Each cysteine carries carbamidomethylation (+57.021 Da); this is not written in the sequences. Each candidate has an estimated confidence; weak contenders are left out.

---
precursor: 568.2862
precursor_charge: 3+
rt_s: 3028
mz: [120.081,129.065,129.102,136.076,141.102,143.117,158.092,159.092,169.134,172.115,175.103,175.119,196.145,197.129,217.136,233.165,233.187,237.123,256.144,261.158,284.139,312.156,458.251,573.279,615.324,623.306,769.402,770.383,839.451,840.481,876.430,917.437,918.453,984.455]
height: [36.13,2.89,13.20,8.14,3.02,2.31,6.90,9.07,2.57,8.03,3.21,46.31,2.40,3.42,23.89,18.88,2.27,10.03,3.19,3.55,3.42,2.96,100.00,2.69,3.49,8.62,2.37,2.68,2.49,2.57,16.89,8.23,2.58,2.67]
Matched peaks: 458.251 [y3], 175.119 [y1], 120.081 [imm F], 217.136 [a2], 159.092 [imm W], 623.306 [b10(2+)], 917.437 [b7-NH3], 158.092 [y1-NH3], 284.139 [int PW], 197.129 [int PV], 256.144 [int PW-CO], 312.156 [int PVD], 573.279 [y4], 169.134 [int PV-CO], 769.402 [y6]
Putative peptide: MIDRDRFPVDPWR [0.90]
Modifications: none
Chemical formula: C76H115N23O20S
Error: -2.4 ppm
Bond coverage: 4 of 12
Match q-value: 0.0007
Precursor neutral mass: 1701.837 Da
Residues the ladder does not order: M1-F7, P8-V9, P11-W12

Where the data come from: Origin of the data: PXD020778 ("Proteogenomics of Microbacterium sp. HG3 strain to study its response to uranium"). Sample origin: Microbacterium sp. Recorded for this sample: strain: HG3. Proteolysis was carried out with trypsin. The peptides were measured on Q Exactive HF.